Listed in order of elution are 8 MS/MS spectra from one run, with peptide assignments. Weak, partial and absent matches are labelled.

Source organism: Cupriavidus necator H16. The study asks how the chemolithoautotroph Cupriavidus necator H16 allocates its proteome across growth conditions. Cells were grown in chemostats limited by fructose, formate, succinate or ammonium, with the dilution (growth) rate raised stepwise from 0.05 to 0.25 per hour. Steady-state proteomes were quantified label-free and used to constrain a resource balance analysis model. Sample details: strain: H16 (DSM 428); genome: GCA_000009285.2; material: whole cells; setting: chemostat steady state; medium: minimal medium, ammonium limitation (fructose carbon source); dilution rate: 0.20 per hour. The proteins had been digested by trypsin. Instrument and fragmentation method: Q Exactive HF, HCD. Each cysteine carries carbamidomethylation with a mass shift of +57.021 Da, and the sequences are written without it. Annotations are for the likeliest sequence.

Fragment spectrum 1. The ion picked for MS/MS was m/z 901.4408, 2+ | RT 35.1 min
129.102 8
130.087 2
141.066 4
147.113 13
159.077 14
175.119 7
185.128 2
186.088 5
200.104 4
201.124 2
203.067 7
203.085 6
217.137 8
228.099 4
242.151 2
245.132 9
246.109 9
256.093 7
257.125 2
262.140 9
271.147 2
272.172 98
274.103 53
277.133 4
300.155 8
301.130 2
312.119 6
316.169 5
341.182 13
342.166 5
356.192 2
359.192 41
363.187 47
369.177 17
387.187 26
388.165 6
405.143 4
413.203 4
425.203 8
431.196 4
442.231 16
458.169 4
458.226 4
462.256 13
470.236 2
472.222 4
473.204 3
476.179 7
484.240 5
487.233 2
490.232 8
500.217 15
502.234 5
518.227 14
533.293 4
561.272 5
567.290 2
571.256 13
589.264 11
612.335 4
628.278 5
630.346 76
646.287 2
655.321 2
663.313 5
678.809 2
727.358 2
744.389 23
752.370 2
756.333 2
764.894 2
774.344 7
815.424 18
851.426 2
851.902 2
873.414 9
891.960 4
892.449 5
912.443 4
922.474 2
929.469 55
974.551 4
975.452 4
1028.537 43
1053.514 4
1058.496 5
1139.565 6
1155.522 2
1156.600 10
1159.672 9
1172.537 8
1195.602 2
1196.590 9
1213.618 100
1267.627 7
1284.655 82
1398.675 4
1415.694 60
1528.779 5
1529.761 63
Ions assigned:
| m/z | ion |
|---|---|
| 147.113 | y1 +K |
| 262.140 | y2 +D |
| 363.187 | y3 +T |
| 462.256 | y4 +V |
| 533.293 | y5 +A |
| 630.346 | y6 +P |
| 744.389 | y7 +N |
| 815.424 | y8 +A |
| 929.469 | y9 +N |
| 1028.537 | y10 +V |
| 1156.600 | y11 +Q |
| 1213.618 | y12 +G |
| 1284.655 | y13 +A |
| 1415.694 | y14 +M |
| 1528.779 | y15 +I |
| 764.894 | y15(2+) |
| 203.067 | b2 +SN[+0.9840] |
| 274.103 | b3 +A |
| 387.187 | b4 +I |
| 518.227 | b5 +M |
| 589.264 | b6 +A |
| 646.287 | b7 +G |
| 774.344 | b8 +Q |
| 873.414 | b9 +V |
| 1058.496 | b11 +NA |
| 1172.537 | b12 +N |
| 129.102 | y1-H2O |
| 130.087 | y1-NH3 |
| 612.335 | y6-H2O |
| 727.358 | y7-NH3 |
| 912.443 | y9-NH3 |
| 1139.565 | y11-NH3 |
| 1195.602 | y12-H2O |
| 1196.590 | y12-NH3 |
| 1267.627 | y13-NH3 |
| 1398.675 | y14-NH3 |
| 256.093 | b3-H2O |
| 369.177 | b4-H2O |
| 500.217 | b5-H2O |
| 571.256 | b6-H2O |
| 628.278 | b7-H2O |
| 756.333 | b8-H2O |
| 246.109 | a3 |
| 359.192 | a4 |
| 490.232 | a5 |
| 561.272 | a6 |
| 185.128 | internal-AI |
| 186.088 | internal-GQ |
| 201.124 | internal-VT |
| 203.085 | internal-MA |
| 217.137 | internal-IM-CO |
| 245.132 | internal-IM |
| 257.125 | internal-AGQ |
| 300.155 | internal-N[+0.9840]AI |
| 316.169 | internal-AIM |
| 356.192 | internal-AGQV |
| 388.165 | internal-MAGQ |
| 431.196 | internal-N[+0.9840]AIM |
| 484.240 | internal-PAVTD |
Best hit: SN[+0.9840]AIMAGQVNANPAVTDK
Match confidence: 0.98
Next best: n/a
Protein's organism: Cupriavidus necator; Measured neutral mass: 1800.867 Da

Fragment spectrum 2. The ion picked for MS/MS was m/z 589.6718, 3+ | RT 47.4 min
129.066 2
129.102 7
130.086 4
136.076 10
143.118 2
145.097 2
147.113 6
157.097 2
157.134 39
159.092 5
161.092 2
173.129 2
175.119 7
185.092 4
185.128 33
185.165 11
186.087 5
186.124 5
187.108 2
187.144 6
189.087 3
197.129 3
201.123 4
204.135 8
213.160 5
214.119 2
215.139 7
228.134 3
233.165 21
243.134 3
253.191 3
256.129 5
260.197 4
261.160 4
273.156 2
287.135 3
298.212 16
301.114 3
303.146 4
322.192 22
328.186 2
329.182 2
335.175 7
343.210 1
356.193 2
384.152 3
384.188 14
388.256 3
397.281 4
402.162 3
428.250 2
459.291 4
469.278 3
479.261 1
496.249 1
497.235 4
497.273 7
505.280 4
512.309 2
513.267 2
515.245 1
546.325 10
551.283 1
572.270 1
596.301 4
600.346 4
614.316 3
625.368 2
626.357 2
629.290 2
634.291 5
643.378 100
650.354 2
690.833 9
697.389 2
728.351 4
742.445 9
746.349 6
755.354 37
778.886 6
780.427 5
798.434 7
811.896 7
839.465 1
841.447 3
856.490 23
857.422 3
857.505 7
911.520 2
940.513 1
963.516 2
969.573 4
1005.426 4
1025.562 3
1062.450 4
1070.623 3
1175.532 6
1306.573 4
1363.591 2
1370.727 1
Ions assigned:
| m/z | ion |
|---|---|
| 147.113 | y1 +K |
| 260.197 | y2 +I |
| 388.256 | y3 +Q |
| 459.291 | y4 +A |
| 546.325 | y5 +S |
| 643.378 | y6 +P |
| 322.192 | y6(2+) |
| 742.445 | y7 +V |
| 856.490 | y8 +N |
| 969.573 | y9 +L |
| 1070.623 | y10 +T |
| 1370.727 | y13 +N[+0.9840]GQ |
| 185.128 | b2 +AI |
| 298.212 | b3 +L |
| 397.281 | b4 +V |
| 512.309 | b5 +N[+0.9840] |
| 697.389 | b7 +GQ |
| 798.434 | b8 +T |
| 911.520 | b9 +L |
| 1025.562 | b10 +N |
| 129.102 | y1-H2O |
| 130.086 | y1-NH3 |
| 625.368 | y6-H2O |
| 626.357 | y6-NH3 |
| 839.465 | y8-NH3 |
| 780.427 | b8-H2O |
| 157.134 | a2 |
| 157.097 | internal-PS-CO |
| 185.092 | internal-PS |
| 185.165 | internal-LV-CO |
| 186.087 | internal-GQ |
| 186.124 | internal-NV-CO |
| 187.144 | internal-TL-CO |
| 197.129 | internal-VP |
| 213.160 | internal-LV |
| 214.119 | internal-NV |
| 215.139 | internal-TL |
| 228.134 | internal-LN |
| 256.129 | internal-PSA |
| 287.135 | internal-GQT |
| 301.114 | internal-N[+0.9840]GQ |
| 328.186 | internal-LVN[+0.9840] |
| 329.182 | internal-TLN |
| 384.188 | internal-PSAQ |
| 402.162 | internal-N[+0.9840]GQT |
| 428.250 | internal-TLNV |
| 497.273 | internal-PSAQI |
Best hit: AILVN[+0.9840]GQTLNVPSAQIK
Match confidence: 0.99
Next best: n/a
Protein's organism: Cupriavidus necator; Measured neutral mass: 1765.994 Da

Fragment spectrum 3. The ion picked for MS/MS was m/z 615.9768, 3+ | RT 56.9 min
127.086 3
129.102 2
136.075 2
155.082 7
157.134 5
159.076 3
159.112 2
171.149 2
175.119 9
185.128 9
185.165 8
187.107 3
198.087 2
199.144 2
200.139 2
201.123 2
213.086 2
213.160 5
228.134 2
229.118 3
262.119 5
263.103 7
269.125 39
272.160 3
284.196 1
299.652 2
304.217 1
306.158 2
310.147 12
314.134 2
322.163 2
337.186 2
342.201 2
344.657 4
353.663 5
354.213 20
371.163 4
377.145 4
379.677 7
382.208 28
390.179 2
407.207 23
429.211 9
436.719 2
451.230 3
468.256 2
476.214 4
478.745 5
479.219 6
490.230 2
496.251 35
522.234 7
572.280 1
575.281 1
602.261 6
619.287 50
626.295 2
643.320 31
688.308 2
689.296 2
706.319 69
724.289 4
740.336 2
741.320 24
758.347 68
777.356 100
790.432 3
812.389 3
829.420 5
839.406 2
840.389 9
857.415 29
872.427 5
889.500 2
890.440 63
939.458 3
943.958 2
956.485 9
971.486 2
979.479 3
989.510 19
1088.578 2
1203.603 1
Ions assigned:
| m/z | ion |
|---|---|
| 175.119 | y1 +R |
| 306.158 | y2 +M |
| 407.207 | y3 +T |
| 522.234 | y4 +D |
| 619.287 | y5 +P |
| 310.147 | y5(2+) |
| 706.319 | y6 +S |
| 353.663 | y6(2+) |
| 777.356 | y7 +A |
| 890.440 | y8 +I |
| 989.510 | y9 +V |
| 1088.578 | y10 +V |
| 1203.603 | y11 +D |
| 155.082 | b2 +[+26.0157]-AG |
| 269.125 | b3 +N |
| 382.208 | b4 +L |
| 496.251 | b5 +N |
| 643.320 | b6 +F |
| 758.347 | b7 +D |
| 857.415 | b8 +V |
| 956.485 | b9 +V |
| 390.179 | y3-NH3 |
| 602.261 | y5-NH3 |
| 688.308 | y6-H2O |
| 689.296 | y6-NH3 |
| 344.657 | y6-H2O(2+) |
| 872.427 | y8-H2O |
| 436.719 | y8-H2O(2+) |
| 626.295 | b6-NH3 |
| 740.336 | b7-H2O |
| 741.320 | b7-NH3 |
| 839.406 | b8-H2O |
| 840.389 | b8-NH3 |
| 939.458 | b9-NH3 |
| 127.086 | a2 |
| 354.213 | a4 |
| 468.256 | a5 |
| 829.420 | a8 |
| 157.134 | internal-IA-CO |
| 159.076 | internal-AS |
| 171.149 | internal-VV-CO |
| 185.128 | internal-IA |
| 185.165 | internal-VI-CO |
| 199.144 | internal-VV |
| 200.139 | internal-NL-CO |
| 213.086 | internal-PD |
| 213.160 | internal-VI |
| 228.134 | internal-NL |
| 262.119 | internal-NF |
| 263.103 | internal-FD |
| 272.160 | internal-IAS |
| 284.196 | internal-VIA |
| 314.134 | internal-PDT |
| 377.145 | internal-NFD |
| 476.214 | internal-NFDV |
| 490.230 | internal-LNFD |
Best hit: [+26.0157]-AGNLNFDVVIASPDTMR
Match confidence: 0.75
Next best: n/a
Measured neutral mass: 1844.909 Da

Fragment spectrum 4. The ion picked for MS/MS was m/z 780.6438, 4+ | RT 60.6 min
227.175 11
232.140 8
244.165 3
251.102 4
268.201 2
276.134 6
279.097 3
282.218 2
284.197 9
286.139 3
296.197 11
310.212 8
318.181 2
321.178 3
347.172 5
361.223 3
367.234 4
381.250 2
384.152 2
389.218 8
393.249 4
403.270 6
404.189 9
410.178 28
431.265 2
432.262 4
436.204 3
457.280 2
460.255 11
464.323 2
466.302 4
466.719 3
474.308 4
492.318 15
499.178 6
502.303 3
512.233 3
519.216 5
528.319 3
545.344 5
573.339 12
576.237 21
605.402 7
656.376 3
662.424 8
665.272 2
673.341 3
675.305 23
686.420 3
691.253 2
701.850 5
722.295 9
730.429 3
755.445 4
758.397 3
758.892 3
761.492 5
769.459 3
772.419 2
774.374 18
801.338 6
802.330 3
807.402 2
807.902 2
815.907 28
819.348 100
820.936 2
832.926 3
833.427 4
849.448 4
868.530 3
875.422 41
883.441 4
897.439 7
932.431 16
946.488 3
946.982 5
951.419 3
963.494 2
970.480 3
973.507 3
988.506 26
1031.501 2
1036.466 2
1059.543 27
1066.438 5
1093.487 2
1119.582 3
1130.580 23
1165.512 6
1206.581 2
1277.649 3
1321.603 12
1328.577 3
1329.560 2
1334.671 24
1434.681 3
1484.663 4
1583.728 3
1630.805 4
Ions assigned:
| m/z | ion |
|---|---|
| 321.178 | y3 +SSK |
| 436.204 | y4 +D |
| 665.272 | y6 +ND |
| 722.295 | y7 +G |
| 819.348 | y8 +P |
| 410.178 | y8(2+) |
| 932.431 | y9 +I |
| 466.719 | y9(2+) |
| 1031.501 | y10 +V |
| 296.197 | b3 +[+26.0157]-LGV |
| 393.249 | b4 +P |
| 492.318 | b5 +V |
| 605.402 | b6 +I |
| 662.424 | b7 +G |
| 761.492 | b8 +V |
| 820.936 | b16(2+) |
| 849.448 | b17(2+) +G |
| 963.494 | b19(2+) +ID |
| 801.338 | y8-H2O |
| 474.308 | b5-H2O |
| 268.201 | a3 |
| 464.323 | a5 |
| 286.139 | internal-GID |
| 310.212 | internal-PVI |
| 367.234 | internal-PVIG |
| 384.152 | internal-PGND |
| 466.302 | internal-PVIGV |
| 499.178 | internal-PGNDD |
| 512.233 | internal-PEGID |
Best hit: [+26.0157]-LGVPVIGVVDTNHSPEGIDYVIPGNDDSSK
Match confidence: 0.85
Next best: n/a
Protein's organism: Cupriavidus necator; Measured neutral mass: 3118.546 Da

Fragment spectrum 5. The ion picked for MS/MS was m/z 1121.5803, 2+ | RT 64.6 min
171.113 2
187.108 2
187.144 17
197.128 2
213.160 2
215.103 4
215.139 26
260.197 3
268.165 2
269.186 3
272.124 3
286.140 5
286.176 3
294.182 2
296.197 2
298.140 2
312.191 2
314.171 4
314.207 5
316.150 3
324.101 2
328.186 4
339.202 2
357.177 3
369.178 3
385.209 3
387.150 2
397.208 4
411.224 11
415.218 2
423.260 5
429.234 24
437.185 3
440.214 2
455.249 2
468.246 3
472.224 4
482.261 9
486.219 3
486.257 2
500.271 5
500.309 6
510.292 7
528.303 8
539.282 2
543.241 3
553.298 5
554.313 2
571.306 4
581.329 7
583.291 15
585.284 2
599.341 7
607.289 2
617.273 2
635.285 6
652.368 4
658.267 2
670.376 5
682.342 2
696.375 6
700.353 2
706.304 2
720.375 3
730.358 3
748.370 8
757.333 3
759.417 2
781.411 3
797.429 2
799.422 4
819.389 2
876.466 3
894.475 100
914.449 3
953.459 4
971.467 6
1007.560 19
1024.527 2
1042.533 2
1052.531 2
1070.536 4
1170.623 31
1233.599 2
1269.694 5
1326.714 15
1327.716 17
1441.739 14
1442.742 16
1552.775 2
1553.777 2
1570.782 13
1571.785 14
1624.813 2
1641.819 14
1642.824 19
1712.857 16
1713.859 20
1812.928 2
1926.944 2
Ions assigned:
| m/z | ion |
|---|---|
| 260.197 | y2 +LK |
| 423.260 | y3 +Y |
| 583.291 | y4 +C |
| 696.375 | y5 +L |
| 797.429 | y6 +T |
| 894.475 | y7 +P |
| 1007.560 | y8 +I |
| 1170.623 | y9 +Y |
| 1269.694 | y10 +V |
| 1326.714 | y11 +G |
| 1441.739 | y12 +N[+0.9840] |
| 1570.782 | y13 +E |
| 1641.819 | y14 +A |
| 1712.857 | y15 +A |
| 1926.944 | y17 +DV |
| 215.139 | b2 +TL |
| 314.207 | b3 +V |
| 429.234 | b4 +D |
| 528.303 | b5 +V |
| 599.341 | b6 +A |
| 670.376 | b7 +A |
| 799.422 | b8 +E |
| 914.449 | b9 +N[+0.9840] |
| 971.467 | b10 +G |
| 1070.536 | b11 +V |
| 1233.599 | b12 +Y |
| 876.466 | y7-H2O |
| 1552.775 | y13-H2O |
| 197.128 | b2-H2O |
| 296.197 | b3-H2O |
| 411.224 | b4-H2O |
| 510.292 | b5-H2O |
| 581.329 | b6-H2O |
| 652.368 | b7-H2O |
| 781.411 | b8-H2O |
| 953.459 | b10-H2O |
| 1052.531 | b11-H2O |
| 187.144 | a2 |
| 500.309 | a5 |
| 171.113 | internal-VA |
| 187.108 | internal-VD-CO |
| 213.160 | internal-LV |
| 215.103 | internal-VD |
| 272.124 | internal-AAE |
| 286.140 | internal-DVA |
| 294.182 | internal-IPT-H2O |
| 312.191 | internal-IPT |
| 314.171 | internal-VDV |
| 324.101 | internal-CY |
| 328.186 | internal-LVD |
| 357.177 | internal-DVAA |
| 385.209 | internal-VDVA |
| 387.150 | internal-AAEN[+0.9840] |
| 437.185 | internal-LCY |
| 472.224 | internal-PTLC |
| 635.285 | internal-PTLCY |
| 748.370 | internal-PTLCYL |
| 1327.716 | y11 13C |
| 1442.742 | y12 13C |
| 1553.777 | y13-H2O 13C |
| 1571.785 | y13 13C |
| 1642.824 | y14 13C |
| 1713.859 | y15 13C |
Best hit: TLVDVAAEN[+0.9840]GVYIPTLCYLK picked at isotope +2
Match confidence: 0.90
Next best: n/a
Protein's organism: Cupriavidus necator; Measured neutral mass: 2241.146 Da (M+2 peak)

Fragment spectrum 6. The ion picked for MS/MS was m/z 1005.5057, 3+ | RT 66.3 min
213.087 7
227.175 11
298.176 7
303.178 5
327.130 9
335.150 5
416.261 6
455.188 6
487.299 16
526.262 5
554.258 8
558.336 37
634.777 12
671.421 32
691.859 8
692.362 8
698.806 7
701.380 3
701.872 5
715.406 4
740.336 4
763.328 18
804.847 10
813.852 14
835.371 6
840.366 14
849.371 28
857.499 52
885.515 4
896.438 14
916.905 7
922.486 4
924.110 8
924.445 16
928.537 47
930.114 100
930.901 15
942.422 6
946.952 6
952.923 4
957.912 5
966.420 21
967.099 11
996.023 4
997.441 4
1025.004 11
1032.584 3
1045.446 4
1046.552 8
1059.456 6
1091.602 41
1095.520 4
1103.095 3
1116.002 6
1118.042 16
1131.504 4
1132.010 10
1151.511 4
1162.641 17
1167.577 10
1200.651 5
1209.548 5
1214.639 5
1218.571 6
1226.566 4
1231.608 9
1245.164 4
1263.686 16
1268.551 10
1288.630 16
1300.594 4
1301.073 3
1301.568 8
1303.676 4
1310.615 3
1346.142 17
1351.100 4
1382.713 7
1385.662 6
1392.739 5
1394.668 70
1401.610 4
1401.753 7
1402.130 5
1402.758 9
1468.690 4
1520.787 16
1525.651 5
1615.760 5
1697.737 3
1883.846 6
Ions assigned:
| m/z | ion |
|---|---|
| 303.178 | y2 +QR |
| 416.261 | y3 +L |
| 487.299 | y4 +A |
| 558.336 | y5 +A |
| 671.421 | y6 +L |
| 857.499 | y7 +W |
| 928.537 | y8 +A |
| 1091.602 | y9 +Y |
| 1162.641 | y10 +A |
| 1263.686 | y11 +T |
| 1392.739 | y12 +E |
| 1520.787 | y14 +GA |
| 946.952 | y17(2+) +PCD |
| 1025.004 | y18(2+) +R |
| 1118.042 | y19(2+) +W |
| 1167.577 | y20(2+) +V |
| 1231.608 | y21(2+) +Q |
| 1288.630 | y22(2+) +N |
| 1346.142 | y23(2+) +N[+0.9840] |
| 1394.668 | y24(2+) +P |
| 930.114 | y24(3+) |
| 227.175 | b2 +LI |
| 1385.662 | y24-H2O(2+) |
| 213.087 | internal-PN[+0.9840] |
| 327.130 | internal-PN[+0.9840]N |
| 455.188 | internal-PN[+0.9840]NQ |
| 554.258 | internal-PN[+0.9840]NQV |
| 740.336 | internal-PN[+0.9840]NQVW |
Best hit: LIPN[+0.9840]NQVWRPCDGAETAYAWLAALQR
Match confidence: 0.85
Next best: n/a
Protein's organism: Cupriavidus necator; Measured neutral mass: 3013.495 Da

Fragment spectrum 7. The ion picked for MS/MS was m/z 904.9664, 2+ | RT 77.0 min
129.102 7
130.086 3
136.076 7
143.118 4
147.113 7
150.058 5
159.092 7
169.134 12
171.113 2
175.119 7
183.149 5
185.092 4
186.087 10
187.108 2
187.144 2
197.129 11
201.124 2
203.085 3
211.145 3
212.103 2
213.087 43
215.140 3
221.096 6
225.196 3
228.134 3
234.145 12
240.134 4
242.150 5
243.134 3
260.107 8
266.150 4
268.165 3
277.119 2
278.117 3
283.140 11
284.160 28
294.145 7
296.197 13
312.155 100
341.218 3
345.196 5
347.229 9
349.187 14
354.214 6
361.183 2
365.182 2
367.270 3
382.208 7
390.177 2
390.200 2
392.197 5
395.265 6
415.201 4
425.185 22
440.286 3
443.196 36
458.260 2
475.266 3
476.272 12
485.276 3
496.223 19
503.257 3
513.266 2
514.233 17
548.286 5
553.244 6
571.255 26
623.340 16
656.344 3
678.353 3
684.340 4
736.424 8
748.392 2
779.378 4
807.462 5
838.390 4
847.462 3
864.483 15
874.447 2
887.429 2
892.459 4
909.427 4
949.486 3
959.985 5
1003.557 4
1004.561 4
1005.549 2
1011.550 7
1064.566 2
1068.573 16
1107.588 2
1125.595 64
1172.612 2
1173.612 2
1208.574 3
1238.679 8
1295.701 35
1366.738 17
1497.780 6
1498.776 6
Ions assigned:
| m/z | ion |
|---|---|
| 147.113 | y1 +K |
| 234.145 | y2 +S |
| 347.229 | y3 +L |
| 476.272 | y4 +E |
| 623.340 | y5 +F |
| 736.424 | y6 +L |
| 807.462 | y7 +A |
| 864.483 | y8 +G |
| 1011.550 | y9 +F |
| 1068.573 | y10 +G |
| 1125.595 | y11 +G |
| 1238.679 | y12 +I |
| 1295.701 | y13 +G |
| 1366.738 | y14 +A |
| 1497.780 | y15 +M |
| 213.087 | b2 +[+26.0157]-EG |
| 312.155 | b3 +V |
| 443.196 | b4 +M |
| 514.233 | b5 +A |
| 571.255 | b6 +G |
| 684.340 | b7 +I |
| 129.102 | y1-H2O |
| 130.086 | y1-NH3 |
| 458.260 | y4-H2O |
| 847.462 | y8-NH3 |
| 1107.588 | y11-H2O |
| 294.145 | b3-H2O |
| 425.185 | b4-H2O |
| 496.223 | b5-H2O |
| 553.244 | b6-H2O |
| 185.092 | a2 |
| 284.160 | a3 |
| 415.201 | a4 |
| 656.344 | a7 |
| 143.118 | internal-GI-CO |
| 171.113 | internal-GI |
| 201.124 | internal-LS |
| 203.085 | internal-MA |
| 215.140 | internal-EL-CO |
| 228.134 | internal-GIG |
| 242.150 | internal-AGI |
| 243.134 | internal-EL |
| 260.107 | internal-MAG |
| 277.119 | internal-FE |
| 390.200 | internal-LFE |
| 1498.776 | y15 13C |
Best hit: [+26.0157]-EGVMAGIGGFGALFELSK
Match confidence: 0.90
Next best: n/a
Protein's organism: Cupriavidus necator; Measured neutral mass: 1807.918 Da

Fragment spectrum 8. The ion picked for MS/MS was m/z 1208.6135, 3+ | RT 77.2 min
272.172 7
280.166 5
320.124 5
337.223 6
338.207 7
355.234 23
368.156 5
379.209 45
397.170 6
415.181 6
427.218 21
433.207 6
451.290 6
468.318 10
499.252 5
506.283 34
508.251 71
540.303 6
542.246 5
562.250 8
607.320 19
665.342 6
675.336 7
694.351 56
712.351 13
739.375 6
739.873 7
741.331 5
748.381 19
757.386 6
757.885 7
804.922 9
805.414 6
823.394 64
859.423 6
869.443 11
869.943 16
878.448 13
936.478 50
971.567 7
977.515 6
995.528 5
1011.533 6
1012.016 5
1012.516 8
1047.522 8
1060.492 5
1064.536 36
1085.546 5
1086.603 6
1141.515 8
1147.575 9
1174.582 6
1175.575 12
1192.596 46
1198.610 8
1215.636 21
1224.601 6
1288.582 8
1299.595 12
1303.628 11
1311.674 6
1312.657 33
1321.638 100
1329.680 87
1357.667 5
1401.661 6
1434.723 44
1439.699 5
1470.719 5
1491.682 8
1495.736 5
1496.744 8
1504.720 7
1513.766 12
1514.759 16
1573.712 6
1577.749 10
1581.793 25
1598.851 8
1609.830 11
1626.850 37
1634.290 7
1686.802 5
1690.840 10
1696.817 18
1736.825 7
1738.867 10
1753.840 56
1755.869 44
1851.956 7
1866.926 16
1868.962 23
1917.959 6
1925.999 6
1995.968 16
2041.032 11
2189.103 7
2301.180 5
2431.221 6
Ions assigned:
| m/z | ion |
|---|---|
| 379.209 | y3 +FGR |
| 508.251 | y4 +E |
| 607.320 | y5 +V |
| 694.351 | y6 +S |
| 823.394 | y7 +E |
| 936.478 | y8 +I |
| 1064.536 | y9 +Q |
| 1192.596 | y10 +Q |
| 1321.638 | y11 +E |
| 1434.723 | y12 +I |
| 1581.793 | y13 +F |
| 1696.817 | y14 +D |
| 1753.840 | y15 +G |
| 1866.926 | y16 +L |
| 1995.968 | y17 +E |
| 1439.699 | y25(2+) |
| 1577.749 | y27(2+) +FE |
| 1634.290 | y28(2+) +L |
| 1690.840 | y29(2+) +L |
| 355.234 | b3 +QIL |
| 468.318 | b4 +L |
| 971.567 | b8 |
| 1086.603 | b9 +D |
| 1215.636 | b10 +E |
| 1329.680 | b11 +N |
| 665.342 | b11(2+) |
| 1513.766 | b13 +PS |
| 757.386 | b13(2+) |
| 1626.850 | b14 +I |
| 878.448 | b15(2+) +E |
| 1868.962 | b16 +L |
| 1925.999 | b17 +G |
| 2041.032 | b18 +D |
| 2301.180 | b20 +FI |
| 1174.582 | y10-H2O |
| 1175.575 | y10-NH3 |
| 1303.628 | y11-H2O |
| 1736.825 | y15-NH3 |
| 337.223 | b3-H2O |
| 338.207 | b3-NH3 |
| 451.290 | b4-NH3 |
| 1198.610 | b10-NH3 |
| 1311.674 | b11-H2O |
| 1312.657 | b11-NH3 |
| 1496.744 | b13-NH3 |
| 748.381 | b13-H2O(2+) |
| 1609.830 | b14-NH3 |
| 804.922 | b14-H2O(2+) |
| 805.414 | b14-NH3(2+) |
| 1738.867 | b15-NH3 |
| 869.443 | b15-H2O(2+) |
| 869.943 | b15-NH3(2+) |
| 1851.956 | b16-NH3 |
| 1012.016 | b18-H2O(2+) |
| 1085.546 | b19-H2O(2+) |
| 1598.851 | a14 |
| 320.124 | internal-GDF |
| 415.181 | internal-ELGD |
| 427.218 | internal-PSIE |
| 433.207 | internal-LGDF |
| 499.252 | internal-IEQQ |
| 540.303 | internal-PSIEL |
| 757.885 | b13(2+) 13C |
| 1012.516 | b18-H2O(2+) 13C |
| 1514.759 | b13 13C |
Best hit: QILLFEARDENPSIELGDFIEQQIESVEFGR picked at isotope +2
Match confidence: 0.99
Next best: n/a
Protein's organism: Cupriavidus necator; Measured neutral mass: 3622.819 Da (M+2 peak)